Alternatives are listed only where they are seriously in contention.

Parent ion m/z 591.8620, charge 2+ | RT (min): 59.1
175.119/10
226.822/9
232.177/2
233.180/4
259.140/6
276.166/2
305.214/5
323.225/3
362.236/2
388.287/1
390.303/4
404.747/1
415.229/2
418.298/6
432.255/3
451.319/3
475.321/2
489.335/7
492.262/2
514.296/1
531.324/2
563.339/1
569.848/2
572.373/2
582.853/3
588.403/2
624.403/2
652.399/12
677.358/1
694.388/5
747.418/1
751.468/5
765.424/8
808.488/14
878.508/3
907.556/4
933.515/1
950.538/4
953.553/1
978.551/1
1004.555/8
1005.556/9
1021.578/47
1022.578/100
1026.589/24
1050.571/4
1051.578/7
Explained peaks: 808.488 (b5) | 652.399 (b3) | 175.119 (y1) | 765.424 (y7) | 489.335 (b2) | 418.298 (b1) | 259.140 (y2-NH3) | 751.468 (b4) | 305.214 (cleaved tag) | 694.388 (y6) | 907.556 (b6) | 390.303 (a1) | 582.853 (prec-H2O^2+) | 432.255 (y4) | 276.166 (y2) | 415.229 (y4-NH3) | 624.403 (a3) | 531.324 (y5) | 514.296 (y5-NH3) | 747.418 (y7-H2O) | 677.358 (y6-NH3)
First choice: [TMTpro]-LAYVGVTR
Est. probability: 99%
Mass error: +0.1 ppm
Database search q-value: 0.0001

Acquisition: Proteolysis was carried out with trypsin. Spectra were acquired on Orbitrap Fusion Lumos.